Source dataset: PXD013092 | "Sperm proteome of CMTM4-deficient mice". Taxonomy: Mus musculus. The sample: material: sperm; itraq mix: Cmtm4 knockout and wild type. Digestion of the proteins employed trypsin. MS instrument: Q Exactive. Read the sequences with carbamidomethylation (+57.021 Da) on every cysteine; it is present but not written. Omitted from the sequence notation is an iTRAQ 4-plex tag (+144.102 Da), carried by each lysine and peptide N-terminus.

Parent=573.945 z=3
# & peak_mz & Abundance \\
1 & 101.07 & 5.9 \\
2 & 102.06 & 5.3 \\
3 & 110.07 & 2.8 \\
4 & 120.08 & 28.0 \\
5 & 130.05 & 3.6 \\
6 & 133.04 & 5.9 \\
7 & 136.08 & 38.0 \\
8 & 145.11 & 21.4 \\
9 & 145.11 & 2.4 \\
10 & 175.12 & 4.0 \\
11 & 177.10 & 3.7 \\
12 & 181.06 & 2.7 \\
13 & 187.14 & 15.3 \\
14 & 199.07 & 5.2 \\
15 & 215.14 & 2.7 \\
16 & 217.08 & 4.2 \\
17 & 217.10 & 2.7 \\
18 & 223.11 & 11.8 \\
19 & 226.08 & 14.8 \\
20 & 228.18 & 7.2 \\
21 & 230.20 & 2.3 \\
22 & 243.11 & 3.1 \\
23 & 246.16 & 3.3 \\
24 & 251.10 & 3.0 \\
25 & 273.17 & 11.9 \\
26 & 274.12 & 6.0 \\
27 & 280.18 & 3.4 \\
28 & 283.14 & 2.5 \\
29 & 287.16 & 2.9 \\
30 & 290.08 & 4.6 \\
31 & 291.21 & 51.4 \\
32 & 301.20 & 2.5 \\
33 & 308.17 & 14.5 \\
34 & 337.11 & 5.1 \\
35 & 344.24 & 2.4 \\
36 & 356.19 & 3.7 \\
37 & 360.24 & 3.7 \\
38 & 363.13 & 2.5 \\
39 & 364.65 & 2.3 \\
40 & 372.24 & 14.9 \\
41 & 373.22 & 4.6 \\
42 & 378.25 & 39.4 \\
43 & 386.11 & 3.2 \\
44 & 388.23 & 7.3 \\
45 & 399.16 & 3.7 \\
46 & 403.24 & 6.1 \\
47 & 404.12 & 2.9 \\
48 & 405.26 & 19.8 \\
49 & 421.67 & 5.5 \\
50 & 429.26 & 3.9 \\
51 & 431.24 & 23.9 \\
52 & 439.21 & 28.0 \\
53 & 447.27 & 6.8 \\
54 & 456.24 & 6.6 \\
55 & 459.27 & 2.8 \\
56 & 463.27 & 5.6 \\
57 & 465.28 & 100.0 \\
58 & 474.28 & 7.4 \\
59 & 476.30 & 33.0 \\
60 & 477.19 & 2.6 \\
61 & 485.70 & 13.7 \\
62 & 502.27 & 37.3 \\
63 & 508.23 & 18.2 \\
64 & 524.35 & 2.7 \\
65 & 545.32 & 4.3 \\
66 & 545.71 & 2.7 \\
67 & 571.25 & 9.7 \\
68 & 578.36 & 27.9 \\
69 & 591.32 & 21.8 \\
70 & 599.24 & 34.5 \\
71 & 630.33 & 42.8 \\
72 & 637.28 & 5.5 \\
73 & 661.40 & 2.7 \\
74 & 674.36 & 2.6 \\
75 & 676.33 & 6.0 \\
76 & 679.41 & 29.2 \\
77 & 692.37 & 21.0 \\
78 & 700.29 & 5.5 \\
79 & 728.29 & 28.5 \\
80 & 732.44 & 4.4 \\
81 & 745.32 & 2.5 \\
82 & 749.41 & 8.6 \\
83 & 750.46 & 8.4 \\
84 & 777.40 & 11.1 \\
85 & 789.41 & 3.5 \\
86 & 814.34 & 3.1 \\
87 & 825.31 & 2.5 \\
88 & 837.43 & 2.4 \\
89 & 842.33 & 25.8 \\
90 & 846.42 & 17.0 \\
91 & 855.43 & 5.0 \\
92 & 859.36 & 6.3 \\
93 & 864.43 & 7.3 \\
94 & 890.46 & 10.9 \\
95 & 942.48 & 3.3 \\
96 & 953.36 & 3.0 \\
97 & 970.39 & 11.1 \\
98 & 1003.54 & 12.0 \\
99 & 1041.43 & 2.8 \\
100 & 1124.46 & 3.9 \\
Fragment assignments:
mz,ion
101.07,Imm-Q
102.06,Imm-E
133.04,Imm-C(cam)
136.08,Imm-Y
145.11,cleaved tag
187.14,int TI-CO
215.14,int TI
243.11,int NQ
280.18,a1
290.08,int CE
291.21,y1
308.17,b1
360.24,y2-H2O
378.25,y2
386.11,int CEN-H2O
404.12,int CEN
439.21,b2
447.27,y3-H2O
465.28,y3
571.25,a3
578.36,y4
599.24,b3
661.40,y5-H2O
679.41,y5
700.29,a4
728.29,b4
732.44,y6-H2O
814.34,a5
825.31,b5-NH3
842.33,b5
953.36,b6-NH3
970.39,b6
1041.43,b7
1124.46,b8-H2O
First choice: YMCENQATISSK
Match probability: 99%
Modifications: only the fixed ones | Calculated monoisotopic mass: 1718.8211 Da | Share of listed intensity explained: 49% | Bond coverage: 11 of 11 | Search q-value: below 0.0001 | Taxon: Mus musculus | Observed mass: 1718.813 Da